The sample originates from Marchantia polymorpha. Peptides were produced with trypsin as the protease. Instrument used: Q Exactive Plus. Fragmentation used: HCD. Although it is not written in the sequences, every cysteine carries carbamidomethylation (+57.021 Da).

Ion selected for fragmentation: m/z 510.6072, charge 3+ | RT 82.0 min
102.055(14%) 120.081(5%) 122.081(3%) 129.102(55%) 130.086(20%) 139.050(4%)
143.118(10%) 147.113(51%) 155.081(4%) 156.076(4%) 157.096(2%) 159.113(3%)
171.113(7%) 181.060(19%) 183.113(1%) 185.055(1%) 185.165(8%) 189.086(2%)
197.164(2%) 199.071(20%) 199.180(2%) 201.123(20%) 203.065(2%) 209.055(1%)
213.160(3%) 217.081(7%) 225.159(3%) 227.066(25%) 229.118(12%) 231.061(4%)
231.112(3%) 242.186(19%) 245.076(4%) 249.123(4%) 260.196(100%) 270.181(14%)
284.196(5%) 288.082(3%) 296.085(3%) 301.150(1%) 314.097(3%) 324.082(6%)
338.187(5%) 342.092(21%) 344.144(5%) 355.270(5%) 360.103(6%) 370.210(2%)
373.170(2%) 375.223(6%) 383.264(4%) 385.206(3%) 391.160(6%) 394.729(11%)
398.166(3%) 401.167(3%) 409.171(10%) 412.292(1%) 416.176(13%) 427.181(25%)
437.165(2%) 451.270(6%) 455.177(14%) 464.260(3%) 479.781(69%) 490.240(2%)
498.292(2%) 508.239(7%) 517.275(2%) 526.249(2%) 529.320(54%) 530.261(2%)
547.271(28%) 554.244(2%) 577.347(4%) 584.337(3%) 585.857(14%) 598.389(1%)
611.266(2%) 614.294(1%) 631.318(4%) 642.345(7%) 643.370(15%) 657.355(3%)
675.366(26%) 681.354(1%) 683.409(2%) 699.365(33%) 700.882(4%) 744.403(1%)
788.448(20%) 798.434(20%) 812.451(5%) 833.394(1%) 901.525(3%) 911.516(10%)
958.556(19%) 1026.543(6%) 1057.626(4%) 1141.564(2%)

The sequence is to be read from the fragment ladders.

The neutral mass of the precursor (m/z 510.6072, 3+) is 1528.800 Da.

Reading the y ions from the C-terminus, with water plus a proton (19.018) as the start:
y1 147.113: +128.095 = K
y2 260.196: +113.083 = L/I
y3 375.223: +115.027 = D
y5 547.271: +172.048 = a gap, perhaps D + G
y6 675.366: +128.095 = K
y7 788.448: +113.082 = L/I
y8 901.525: +113.077 = L/I
y9 958.556: +57.031 = G
y10 1057.626: +99.070 = V
Delta (MH+ - last y): 472.18 = a gap, left open

b series | from N-terminus | start H+ (1.007):
b2 245.076: +244.069 = a gap, perhaps D + E, or M(+15.99) + P
b3 360.103: +115.027 = D

The complement of y 1057.626 lies 113.09 from b 360.103: L/I

These singly charged ions give only part of the sequence: [244.069 Da]DLVGLLK[172.048 Da]DLK. Leu and Ile weigh the same, so both are written L.

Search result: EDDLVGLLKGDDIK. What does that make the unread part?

244.069 = ED (calculated 244.070)
172.048 = GD (calculated 172.048)
Peptide mass: 1528.798 Da (calculated).

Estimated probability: 99%
Peak identities: 147.113 y(1)+ | 260.196 y(2)+ | 375.223 y(3)+ | 547.271 y(5)+ | 675.366 y(6)+ | 338.187 y(6)++ | 788.448 y(7)+ | 394.729 y(7)++ | 901.525 y(8)+ | 451.270 y(8)++ | 958.556 y(9)+ | 479.781 y(9)++ | 1057.626 y(10)+ | 529.320 y(10)++ | 585.857 y(11)++ | 643.370 y(12)++ | 700.882 y(13)++ | 245.076 b(2)+ | 360.103 b(3)+ | 129.102 y(1)-H2O+ | 130.086 y(1)-NH3+ | 242.186 y(2)-H2O+ | 657.355 y(6)-H2O+ | 577.347 y(11)-NH3++ | 227.066 b(2)-H2O+ | 342.092 b(3)-H2O+ | 455.177 b(4)-H2O+ | 554.244 b(5)-H2O+ | 611.266 b(6)-H2O+ | 102.055 a(1)+ | 217.081 a(2)+ | 143.118 int. GL-CO | 157.096 int. VG | 171.113 int. GL | 185.165 int. LV-CO | 201.123 int. DL-CO | 203.065 int. DD-CO | 213.160 int. LV | 229.118 int. DL | 231.061 int. DD | 270.181 int. LVG | 284.196 int. GLL | 288.082 int. GDD | 301.150 int. KGD | 344.144 int. DDL | 355.270 int. LLK | 383.264 int. LVGL | 385.206 int. DLVG | 401.167 int. GDDI | 412.292 int. GLLK | 416.176 int. KGDD